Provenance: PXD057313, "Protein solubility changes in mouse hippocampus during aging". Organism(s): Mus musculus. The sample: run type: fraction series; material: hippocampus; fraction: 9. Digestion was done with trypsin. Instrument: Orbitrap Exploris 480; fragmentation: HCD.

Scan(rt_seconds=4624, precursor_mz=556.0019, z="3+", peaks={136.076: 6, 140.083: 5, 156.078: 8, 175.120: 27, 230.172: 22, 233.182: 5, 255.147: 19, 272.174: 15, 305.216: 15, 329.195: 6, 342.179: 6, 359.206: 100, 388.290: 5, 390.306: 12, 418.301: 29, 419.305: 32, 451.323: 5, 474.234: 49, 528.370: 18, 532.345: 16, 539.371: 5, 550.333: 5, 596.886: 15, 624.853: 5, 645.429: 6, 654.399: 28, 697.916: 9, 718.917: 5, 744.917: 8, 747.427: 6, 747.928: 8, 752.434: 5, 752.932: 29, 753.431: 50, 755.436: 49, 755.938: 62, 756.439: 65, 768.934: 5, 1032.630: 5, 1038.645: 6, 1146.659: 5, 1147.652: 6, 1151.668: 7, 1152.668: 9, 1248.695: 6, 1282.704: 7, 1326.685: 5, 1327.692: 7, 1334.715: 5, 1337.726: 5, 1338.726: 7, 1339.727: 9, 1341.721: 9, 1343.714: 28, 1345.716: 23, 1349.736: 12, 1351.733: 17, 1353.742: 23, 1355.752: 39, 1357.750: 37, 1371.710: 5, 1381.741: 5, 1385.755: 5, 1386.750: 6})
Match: (+304.21)-INLK(+304.21)DDSPR [very strong]
Modified residues: a TMTpro tag on the N-terminus and a TMTpro tag on K4; Bond coverage: 8 of 8; Protein match: Bridge-like lipid transfer protein family member 3B (Bltp3b, A2RSJ4); Position in protein: 1319-1327; Taxon: Mus musculus; Precursor neutral mass: 1664.984 Da; Residues whose order the peaks leave open: none
Labelled peaks: y1 at 175.120, y2 at 272.174, y3 at 359.206, y4 at 474.234, y8 at 1248.695, y8(2+) at 624.853, b1 at 418.301, b2 at 532.345, b3 at 645.429, b4(2+) at 539.371, b5(2+) at 596.886, b6(2+) at 654.399, b7(2+) at 697.916, y2-17 at 255.147, y3-17 at 342.179, a1 at 390.306, intact tag at 305.216